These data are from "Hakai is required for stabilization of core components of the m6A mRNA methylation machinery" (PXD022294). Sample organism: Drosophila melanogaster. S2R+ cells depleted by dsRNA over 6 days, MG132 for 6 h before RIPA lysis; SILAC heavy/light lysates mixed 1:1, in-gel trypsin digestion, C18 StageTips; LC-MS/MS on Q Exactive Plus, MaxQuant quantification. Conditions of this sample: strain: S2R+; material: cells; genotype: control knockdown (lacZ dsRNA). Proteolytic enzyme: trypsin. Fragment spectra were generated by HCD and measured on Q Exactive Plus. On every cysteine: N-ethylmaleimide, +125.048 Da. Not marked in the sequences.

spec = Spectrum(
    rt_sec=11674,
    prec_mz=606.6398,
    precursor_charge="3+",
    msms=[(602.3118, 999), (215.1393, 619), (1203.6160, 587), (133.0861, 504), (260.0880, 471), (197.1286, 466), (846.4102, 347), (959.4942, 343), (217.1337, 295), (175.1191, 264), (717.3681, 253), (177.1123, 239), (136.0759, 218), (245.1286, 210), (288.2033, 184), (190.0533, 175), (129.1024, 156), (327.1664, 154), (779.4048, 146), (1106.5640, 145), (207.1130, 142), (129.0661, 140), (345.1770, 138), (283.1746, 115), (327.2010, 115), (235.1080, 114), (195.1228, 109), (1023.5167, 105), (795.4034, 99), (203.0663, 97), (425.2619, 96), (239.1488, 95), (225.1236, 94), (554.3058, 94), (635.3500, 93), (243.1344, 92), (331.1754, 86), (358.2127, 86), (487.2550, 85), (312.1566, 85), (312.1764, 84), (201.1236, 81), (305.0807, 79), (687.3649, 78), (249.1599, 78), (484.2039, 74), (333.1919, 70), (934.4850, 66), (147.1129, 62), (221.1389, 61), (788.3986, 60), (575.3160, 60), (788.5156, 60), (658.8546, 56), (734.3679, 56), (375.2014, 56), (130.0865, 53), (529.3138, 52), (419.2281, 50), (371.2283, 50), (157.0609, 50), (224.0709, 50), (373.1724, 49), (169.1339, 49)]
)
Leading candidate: EISDGLPFLEYELHR - very strong, 99%
Modifications: none | Elemental formula: C83H124N20O26 | Error: -1.1 ppm | Share of listed intensity explained: 58% | Order taken from the database: E1-I2, S3-D4
Peak identities:
136.08	immonium Y
175.12	y1
201.12	internal IS
203.07	internal SD
215.14	a2
217.13	internal PF-CO
225.12	b2-H2O
243.13	b2
245.13	internal PF
260.09	internal SDG
312.16	b3-H2O
312.18	y2
358.21	internal LPF
373.17	internal ISDG
425.26	y3
484.20	b5-H2O
487.26	internal PFLE
554.31	y4
602.31	y9++
658.85	y10++
687.36	y11++
717.37	y5
788.40	y13++
846.41	y6
959.49	y7
1106.56	y8
1203.62	y9